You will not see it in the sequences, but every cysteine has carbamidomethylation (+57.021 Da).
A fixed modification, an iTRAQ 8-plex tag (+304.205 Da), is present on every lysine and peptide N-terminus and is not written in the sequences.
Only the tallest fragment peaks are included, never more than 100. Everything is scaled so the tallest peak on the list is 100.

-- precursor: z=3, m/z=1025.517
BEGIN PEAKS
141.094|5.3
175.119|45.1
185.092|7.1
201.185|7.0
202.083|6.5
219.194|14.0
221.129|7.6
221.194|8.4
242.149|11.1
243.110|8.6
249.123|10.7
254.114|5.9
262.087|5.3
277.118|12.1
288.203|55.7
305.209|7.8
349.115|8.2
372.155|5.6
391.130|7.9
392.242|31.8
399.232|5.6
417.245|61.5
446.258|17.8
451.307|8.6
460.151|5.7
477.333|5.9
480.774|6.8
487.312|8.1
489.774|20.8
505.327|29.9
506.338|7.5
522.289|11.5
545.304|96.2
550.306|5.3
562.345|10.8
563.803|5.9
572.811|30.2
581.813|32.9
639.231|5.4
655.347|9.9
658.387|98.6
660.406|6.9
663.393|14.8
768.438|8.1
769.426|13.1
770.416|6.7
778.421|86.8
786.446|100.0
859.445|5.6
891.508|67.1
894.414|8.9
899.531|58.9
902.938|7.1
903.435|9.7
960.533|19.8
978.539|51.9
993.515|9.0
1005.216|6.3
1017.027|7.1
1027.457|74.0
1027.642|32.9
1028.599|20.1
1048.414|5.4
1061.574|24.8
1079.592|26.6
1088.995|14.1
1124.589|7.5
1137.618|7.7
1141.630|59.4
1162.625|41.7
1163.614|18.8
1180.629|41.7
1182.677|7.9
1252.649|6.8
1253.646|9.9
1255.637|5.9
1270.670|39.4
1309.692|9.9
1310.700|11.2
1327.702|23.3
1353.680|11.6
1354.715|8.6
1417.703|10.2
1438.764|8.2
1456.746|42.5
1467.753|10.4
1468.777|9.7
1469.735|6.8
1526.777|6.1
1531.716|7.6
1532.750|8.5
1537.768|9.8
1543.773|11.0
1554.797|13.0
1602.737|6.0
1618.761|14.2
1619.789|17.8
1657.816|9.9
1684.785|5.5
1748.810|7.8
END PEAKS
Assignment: SLGTDLSTTFESNM[Oxidation]ENQLQLQELR, probability 0.99
Modifications: oxidation on M14; Monoisotopic mass: 3073.5181 Da; Share of listed intensity explained: 68%; Bonds covered: 22 of 23; Observed mass: 3073.529 Da
Explained peaks: y1 (175.119), internal SN (202.083), internal TF-CO (221.129), internal QL (242.149), internal NQ (243.110), internal TF (249.123), internal NM[Oxidation] (262.087), internal FE (277.118), y2 (288.203), internal SNM[Oxidation] (349.115), internal NM[Oxidation]E (391.130), b1 (392.242), y3-H2O (399.232), y3 (417.245), a2 (477.333), b2-H2O (487.312), b2 (505.327), y4 (545.304), b3 (562.345), y5 (658.387), b4 (663.393), y6-H2O (768.438), y6-NH3 (769.426), b5 (778.421), y6 (786.446), b6 (891.508), y7 (899.531), b7-H2O (960.533), b7 (978.539), b8-H2O (1061.574), b8 (1079.592), y9 (1141.630), b9-H2O (1162.625), b9 (1180.629), y10-H2O (1252.649), y10-NH3 (1253.646), y10 (1270.670), b10-H2O (1309.692), b10-H2O 13C (1310.700), b10 (1327.702), y11 (1417.703), b11 (1456.746), y12-CH4SO (1467.753), parent^2 (1537.768), b12 (1543.773), b13 (1657.816)

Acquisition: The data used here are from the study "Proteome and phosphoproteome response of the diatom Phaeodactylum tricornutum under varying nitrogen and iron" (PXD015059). Origin (species): Phaeodactylum tricornutum. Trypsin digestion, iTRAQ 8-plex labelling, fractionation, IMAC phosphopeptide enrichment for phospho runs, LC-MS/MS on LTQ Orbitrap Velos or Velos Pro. Recorded for this sample: material: cells. The proteins were cleaved with trypsin. Which instrument? LTQ Orbitrap Velos.